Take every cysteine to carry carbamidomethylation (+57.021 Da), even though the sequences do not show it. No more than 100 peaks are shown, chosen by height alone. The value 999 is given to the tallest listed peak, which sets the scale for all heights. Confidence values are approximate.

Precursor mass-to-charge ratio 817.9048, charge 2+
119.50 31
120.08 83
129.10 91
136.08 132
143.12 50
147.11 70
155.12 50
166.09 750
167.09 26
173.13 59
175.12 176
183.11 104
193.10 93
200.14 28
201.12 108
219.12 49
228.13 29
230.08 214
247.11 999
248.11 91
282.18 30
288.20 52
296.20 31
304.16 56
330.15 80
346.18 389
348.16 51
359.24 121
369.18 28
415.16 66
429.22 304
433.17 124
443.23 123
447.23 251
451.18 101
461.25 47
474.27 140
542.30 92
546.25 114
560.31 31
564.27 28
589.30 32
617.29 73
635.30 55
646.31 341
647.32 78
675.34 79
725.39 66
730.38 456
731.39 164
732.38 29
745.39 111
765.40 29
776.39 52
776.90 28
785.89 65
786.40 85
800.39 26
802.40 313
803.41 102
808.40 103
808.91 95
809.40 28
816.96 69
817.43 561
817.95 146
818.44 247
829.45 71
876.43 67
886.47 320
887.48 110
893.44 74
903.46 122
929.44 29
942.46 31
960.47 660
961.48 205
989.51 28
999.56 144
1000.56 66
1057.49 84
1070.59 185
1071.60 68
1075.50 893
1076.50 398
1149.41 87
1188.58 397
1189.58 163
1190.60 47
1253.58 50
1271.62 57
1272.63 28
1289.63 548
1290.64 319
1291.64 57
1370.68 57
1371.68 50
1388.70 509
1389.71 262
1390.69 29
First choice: VM[Oxidation]VTIDGTGVGDDALR - 99%
Mods: oxidation on M2; Chemical formula: C67H115N19O26S; Calculated monoisotopic mass: 1633.7981 Da; Precursor mass error: -1.9 ppm; Matched intensity: 60%; Bond coverage: 14 of 15; Measured neutral mass: 1633.795 Da; Order not fixed by the main ion series: V1-M2
Peak annotations:
247.11  b2+
1075.50  y11+
960.47  y10+
1289.63  y13+
1388.70  y14+
1076.50  y11+ M+1
1188.58  y12+
346.18  b3+
646.31  y6+
1290.64  y13+ M+1
802.40  y8+
429.22  b4-H2O+
1389.71  y14+ M+1
447.23  b4+
961.48  y10+ M+1
175.12  y1+
1189.58  y12+ M+1
474.27  y4+
903.46  y9+
359.24  y3+
745.39  y7+
201.12  int VT
183.11  b2-CH4SO+
803.41  y8+ M+1
542.30  b5-H2O+
248.11  b2+ M+1
1057.49  y11-H2O+
330.15  int M[Oxidation]VT-H2O
675.34  b6+
647.32  y6+ M+1
173.13  int VT-CO
1370.68  y14-H2O+
1271.62  y13-H2O+
1291.64  y13+ M+2
288.20  y2+
348.16  int M[Oxidation]VT
1371.68  y14-H2O+ M+1
219.12  a2+
461.25  int M[Oxidation]VTI
1190.60  y12+ M+2
589.30  y5+
560.31  b5+
942.46  y10-H2O+
282.18  b3-CH4SO+
1272.63  y13-H2O+ M+1

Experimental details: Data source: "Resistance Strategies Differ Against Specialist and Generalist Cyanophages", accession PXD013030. Experimental condition: organism: Synechococcus; treatment: cyanophage infection. Peptides were generated by digestion with trypsin. Tandem mass spectra were obtained on Q Exactive by means of HCD fragmentation.